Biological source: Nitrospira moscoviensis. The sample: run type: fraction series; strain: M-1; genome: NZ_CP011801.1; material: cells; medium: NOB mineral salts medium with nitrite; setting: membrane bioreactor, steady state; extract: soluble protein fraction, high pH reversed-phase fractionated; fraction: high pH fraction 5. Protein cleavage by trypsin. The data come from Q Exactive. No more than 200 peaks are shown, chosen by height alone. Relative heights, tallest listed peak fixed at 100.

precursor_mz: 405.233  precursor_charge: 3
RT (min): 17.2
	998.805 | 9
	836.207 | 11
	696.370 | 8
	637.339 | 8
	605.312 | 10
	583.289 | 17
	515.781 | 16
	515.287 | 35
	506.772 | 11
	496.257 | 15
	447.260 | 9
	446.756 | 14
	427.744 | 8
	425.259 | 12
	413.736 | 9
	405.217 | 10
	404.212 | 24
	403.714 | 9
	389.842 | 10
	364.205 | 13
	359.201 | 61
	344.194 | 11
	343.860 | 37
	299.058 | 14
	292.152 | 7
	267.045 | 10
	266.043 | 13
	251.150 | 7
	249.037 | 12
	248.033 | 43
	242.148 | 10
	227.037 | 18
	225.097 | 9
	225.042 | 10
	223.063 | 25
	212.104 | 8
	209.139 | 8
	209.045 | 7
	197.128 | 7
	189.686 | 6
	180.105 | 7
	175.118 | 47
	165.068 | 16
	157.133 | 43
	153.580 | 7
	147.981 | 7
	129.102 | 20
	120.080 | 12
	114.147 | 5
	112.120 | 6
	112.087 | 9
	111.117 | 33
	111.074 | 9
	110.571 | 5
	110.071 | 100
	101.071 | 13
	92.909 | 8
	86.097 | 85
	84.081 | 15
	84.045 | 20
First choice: AIHVRPDLHR
Estimated confidence: almost certain
Modified residues: none | Formula: C53H88N20O13 | Matched intensity: 41% | Bonds covered: 5 of 9 | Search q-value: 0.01 | Protein: Nif-specific regulatory protein NifA (nifA, A0A0K2GIZ6) | Residues: 91-100 | Taxon: Nitrospira moscoviensis | Precursor neutral mass: 1212.677 Da | Residues the ladder does not order: A1-I2, V4-R5, P6-D7, L8-H9
Fragment matches:
175.118,y1
425.259,y3
637.339,y5
446.756,y7++
515.287,y8++
343.860,y8+++
506.772,y8-NH3++
157.133,a2
86.097,Imm-L/I
110.071,Imm-H
112.087,Imm-R-NH3
111.074,Imm-H isotope
344.194,y8+++ isotope
447.260,y7++ isotope